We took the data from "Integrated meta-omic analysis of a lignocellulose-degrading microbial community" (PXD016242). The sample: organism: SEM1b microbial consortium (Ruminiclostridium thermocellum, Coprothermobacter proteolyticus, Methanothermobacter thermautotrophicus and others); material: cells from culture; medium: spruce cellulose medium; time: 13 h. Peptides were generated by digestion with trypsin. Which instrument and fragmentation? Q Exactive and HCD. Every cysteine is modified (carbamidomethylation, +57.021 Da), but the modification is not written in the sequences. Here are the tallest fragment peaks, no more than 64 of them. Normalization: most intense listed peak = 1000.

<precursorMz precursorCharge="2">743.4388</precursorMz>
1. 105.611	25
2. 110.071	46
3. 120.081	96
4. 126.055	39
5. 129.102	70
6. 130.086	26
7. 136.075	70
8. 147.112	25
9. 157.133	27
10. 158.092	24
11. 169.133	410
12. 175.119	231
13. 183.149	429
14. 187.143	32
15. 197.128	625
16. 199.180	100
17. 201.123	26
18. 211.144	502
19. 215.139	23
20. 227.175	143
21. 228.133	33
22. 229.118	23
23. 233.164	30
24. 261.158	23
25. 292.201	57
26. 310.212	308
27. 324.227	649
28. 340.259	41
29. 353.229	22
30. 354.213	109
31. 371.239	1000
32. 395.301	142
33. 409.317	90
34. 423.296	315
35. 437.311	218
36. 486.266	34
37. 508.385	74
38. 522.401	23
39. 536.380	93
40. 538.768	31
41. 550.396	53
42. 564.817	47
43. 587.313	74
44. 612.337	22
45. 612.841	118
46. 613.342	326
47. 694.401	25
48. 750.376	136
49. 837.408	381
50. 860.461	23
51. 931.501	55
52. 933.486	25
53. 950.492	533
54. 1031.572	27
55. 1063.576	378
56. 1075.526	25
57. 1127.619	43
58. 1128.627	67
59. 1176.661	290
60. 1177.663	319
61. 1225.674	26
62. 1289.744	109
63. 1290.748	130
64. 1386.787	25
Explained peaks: [(136.075, "immonium Y"), (158.092, "y_1-NH3"), (169.133, "a_2"), (175.119, "y_1"), (183.149, "int(PI-CO)"), (197.128, "b_2"), (199.180, "int(IL-CO)"), (201.123, "int(LS)"), (211.144, "int(PI)"), (227.175, "int(IL)"), (292.201, "b_3-H2O"), (310.212, "b_3"), (324.227, "int(PIL)"), (340.259, "int(ILI)"), (353.229, "y_3-H2O"), (354.213, "y_3-NH3"), (371.239, "y_3"), (395.301, "a_4"), (423.296, "b_4"), (437.311, "int(PILI)"), (486.266, "y_4"), (508.385, "a_5"), (536.380, "b_5"), (550.396, "int(PILIL)"), (587.313, "y_5"), (750.376, "y_6"), (837.408, "y_7"), (950.492, "y_8"), (1063.576, "y_9"), (1176.661, "y_10"), (1177.663, "y_10+i"), (1289.744, "y_11"), (1290.748, "y_11+i"), (1386.787, "y_12")]
Possible peptides:
- VPILILSYTDPVR 99%
Monoisotopic mass: 1484.8603 Da
Bonds covered: 11 of 12
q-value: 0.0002
Protein match: Alanine racemase (Cthe_2697, A3DIW7)
Residues whose order the peaks leave open: P11-V12